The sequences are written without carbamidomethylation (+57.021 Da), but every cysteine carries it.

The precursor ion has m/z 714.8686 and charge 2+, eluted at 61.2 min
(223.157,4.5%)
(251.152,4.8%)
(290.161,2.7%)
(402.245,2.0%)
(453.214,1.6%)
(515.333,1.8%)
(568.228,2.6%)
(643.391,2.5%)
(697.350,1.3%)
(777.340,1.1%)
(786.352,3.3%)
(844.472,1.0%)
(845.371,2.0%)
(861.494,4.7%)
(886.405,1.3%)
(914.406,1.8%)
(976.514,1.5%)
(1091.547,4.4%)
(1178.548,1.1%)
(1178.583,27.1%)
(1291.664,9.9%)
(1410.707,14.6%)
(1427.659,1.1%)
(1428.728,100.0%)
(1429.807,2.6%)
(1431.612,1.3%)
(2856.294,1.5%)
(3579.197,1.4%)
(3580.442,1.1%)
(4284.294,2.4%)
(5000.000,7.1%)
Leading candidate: HLSDDFAQLLNR
Confidence: 99%
Mods: none; Formula: C62H97N19O20; Monoisotopic mass: 1427.7157 Da; Error: +4.8 ppm; Matched intensity: 81%; Backbone bonds with an ion: 8 of 11; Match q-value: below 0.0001; Neutral mass: 1427.723 Da; Order not shown by the fragments: F6-A7, L10-R12
Marked peaks: 223.157 a2; 251.152 b2; 402.245 y3; 453.214 b4; 515.333 y4; 568.228 b5; 643.391 y5; 786.352 b7; 844.472 y7-NH3; 861.494 y7; 886.405 a8; 914.406 b8; 976.514 y8; 1091.547 y9; 1178.583 y10; 1291.664 y11; 1428.728 precursor

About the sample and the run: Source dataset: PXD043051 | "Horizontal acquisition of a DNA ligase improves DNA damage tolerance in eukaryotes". The sample derives from Adineta vaga. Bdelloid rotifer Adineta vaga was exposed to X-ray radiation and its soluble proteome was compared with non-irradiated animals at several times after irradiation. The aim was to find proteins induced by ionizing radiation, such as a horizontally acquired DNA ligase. The digest was prepared with trypsin. Instrument: timsTOF Pro.